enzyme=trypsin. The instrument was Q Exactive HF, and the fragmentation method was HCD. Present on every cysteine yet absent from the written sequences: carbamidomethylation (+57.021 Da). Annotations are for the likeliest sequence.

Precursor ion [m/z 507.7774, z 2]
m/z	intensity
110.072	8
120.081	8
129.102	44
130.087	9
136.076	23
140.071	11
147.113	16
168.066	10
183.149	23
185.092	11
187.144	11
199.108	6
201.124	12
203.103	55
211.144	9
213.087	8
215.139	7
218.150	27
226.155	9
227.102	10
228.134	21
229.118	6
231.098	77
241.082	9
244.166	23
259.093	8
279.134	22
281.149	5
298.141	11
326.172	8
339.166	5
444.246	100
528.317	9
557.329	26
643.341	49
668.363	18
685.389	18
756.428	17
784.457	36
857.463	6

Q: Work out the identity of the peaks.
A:
147.11,y1 +K
218.15,y2 +A
444.25,y4 +PE
557.33,y5 +I
685.39,y6 +Q
784.46,y7 +V
231.10,b2 +TE
668.36,b6
129.10,y1-H2O
130.09,y1-NH3
201.12,y2-NH3
213.09,b2-H2O
203.10,a2
183.15,IP-CO internal
199.11,PE-CO internal
211.14,IP internal
227.10,PE internal
228.13,VQ internal
229.12,EV internal
298.14,PEA internal

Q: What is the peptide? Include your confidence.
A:
  TEVQIPEAK: 99%

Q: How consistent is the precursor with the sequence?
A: The calculated m/z equals 507.7769; accordingly, the error equals +0.9 ppm.

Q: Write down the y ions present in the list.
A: y1, y2, y4, y5, y6 and y7.

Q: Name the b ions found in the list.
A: b2 and b6.

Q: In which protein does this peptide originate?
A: Ribonucleoside-diphosphate reductase small chain 1 (RNR2, P09938), residues 158 to 166.